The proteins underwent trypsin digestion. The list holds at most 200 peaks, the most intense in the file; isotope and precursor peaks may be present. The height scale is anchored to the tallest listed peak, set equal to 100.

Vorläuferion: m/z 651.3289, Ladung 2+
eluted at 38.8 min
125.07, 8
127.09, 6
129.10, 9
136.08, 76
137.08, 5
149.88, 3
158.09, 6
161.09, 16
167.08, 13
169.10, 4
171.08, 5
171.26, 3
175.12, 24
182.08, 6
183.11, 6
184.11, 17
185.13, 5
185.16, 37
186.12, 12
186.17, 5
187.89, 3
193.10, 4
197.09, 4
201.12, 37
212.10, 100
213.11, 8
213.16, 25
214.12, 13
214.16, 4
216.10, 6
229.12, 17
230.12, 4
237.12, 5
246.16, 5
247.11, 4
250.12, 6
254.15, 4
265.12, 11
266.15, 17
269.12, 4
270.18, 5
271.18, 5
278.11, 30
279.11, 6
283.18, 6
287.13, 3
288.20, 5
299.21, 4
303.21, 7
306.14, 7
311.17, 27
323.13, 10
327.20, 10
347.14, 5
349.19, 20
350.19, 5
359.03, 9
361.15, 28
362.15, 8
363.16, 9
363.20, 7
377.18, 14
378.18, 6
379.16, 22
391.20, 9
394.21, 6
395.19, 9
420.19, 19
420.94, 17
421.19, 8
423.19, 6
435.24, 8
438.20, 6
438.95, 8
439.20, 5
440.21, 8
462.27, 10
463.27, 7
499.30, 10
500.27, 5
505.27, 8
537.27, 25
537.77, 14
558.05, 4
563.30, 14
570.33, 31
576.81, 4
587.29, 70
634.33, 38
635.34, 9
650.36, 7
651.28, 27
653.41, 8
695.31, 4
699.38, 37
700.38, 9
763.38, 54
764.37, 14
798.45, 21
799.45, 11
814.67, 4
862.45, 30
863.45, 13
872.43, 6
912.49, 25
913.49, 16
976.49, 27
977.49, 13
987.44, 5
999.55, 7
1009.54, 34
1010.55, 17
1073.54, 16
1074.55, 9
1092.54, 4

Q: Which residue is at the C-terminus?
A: It is arginine (R).

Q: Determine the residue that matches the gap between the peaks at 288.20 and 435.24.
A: A gap of 147.04 fits methionine (M) with oxidation, residue mass 147.04.

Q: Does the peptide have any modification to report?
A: Yes (oxidation on M9).

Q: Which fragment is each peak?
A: y1 175.12 | y2 288.20 | y3 435.24 | y4 563.30 | y5 634.33 | y6 763.38 | y7 862.45 | y8 976.49 | y9 1073.54 | y9++ 537.27 | b2 229.12 | b4 440.21 | y1-NH3 158.09 | y4-CH4SO 499.30 | y5-CH4SO 570.33 | y6-CH4SO 699.38 | y7-CH4SO 798.45 | y8-CH4SO 912.49 | y9-CH4SO 1009.54 | y9-CH4SO++ 505.27 | b4-NH3 423.19 | a2 201.12 | int. PNV 311.17 | int. AQM[Oxidation] 347.14 | y9++ isotope 537.77 | y5 isotope 635.34 | y6-CH4SO isotope 700.38 | y6 isotope 764.37 | y7-CH4SO isotope 799.45 | y7 isotope 863.45 | y8-CH4SO isotope 913.49 | y8 isotope 977.49 | y9-CH4SO isotope 1010.55 | y9 isotope 1074.55

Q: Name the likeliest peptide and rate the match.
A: VEPNVEAQM[Oxidation]IR (0.99)

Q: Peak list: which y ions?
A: y1, y2, y3, y4, y5, y6, y7, y8 and y9.

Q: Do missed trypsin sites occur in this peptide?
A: No site was missed.

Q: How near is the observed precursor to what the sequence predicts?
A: That is an error of -1.0 ppm, since the calculated m/z is 651.3295.